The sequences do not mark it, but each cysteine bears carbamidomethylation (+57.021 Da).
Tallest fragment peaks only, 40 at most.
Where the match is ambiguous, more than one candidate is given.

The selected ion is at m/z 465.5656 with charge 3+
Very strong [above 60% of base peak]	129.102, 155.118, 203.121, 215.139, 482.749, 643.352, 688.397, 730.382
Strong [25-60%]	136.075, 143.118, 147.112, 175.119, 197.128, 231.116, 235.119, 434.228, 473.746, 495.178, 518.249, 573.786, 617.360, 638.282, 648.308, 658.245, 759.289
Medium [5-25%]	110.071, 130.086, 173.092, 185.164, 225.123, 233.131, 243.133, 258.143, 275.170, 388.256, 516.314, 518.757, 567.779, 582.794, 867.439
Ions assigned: 175.119 is y1 +R, 643.352 is y6, 730.382 is y7 +S, 867.439 is y8 +H, 434.228 is y8^2, 482.749 is y9^2 +P, 582.794 is y11^2 +EA, 648.308 is y12^2 +M, 231.116 is b2 +VM, 473.746 is y9-H2O^2, 573.786 is y11-H2O^2, 203.121 is a2, 110.071 is imm(H)
Rank 1: VMEAPHSPQSVGR
Confidence in the match: confident, 99%
Molecular formula: C58H95N19O19S
Calculated mass: 1393.6772 Da
Matched intensity: 35%
Backbone bonds with an ion: 7 of 12
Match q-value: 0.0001
Order taken from the database: E3-A4, P8-G12

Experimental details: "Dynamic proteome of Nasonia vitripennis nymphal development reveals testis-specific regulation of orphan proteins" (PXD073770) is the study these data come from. This one is from Nasonia vitripennis. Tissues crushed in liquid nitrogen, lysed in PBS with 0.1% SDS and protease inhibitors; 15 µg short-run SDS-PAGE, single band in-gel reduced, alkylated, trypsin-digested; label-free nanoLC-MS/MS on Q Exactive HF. The protease used was trypsin. Note that the instrument was Q Exactive HF.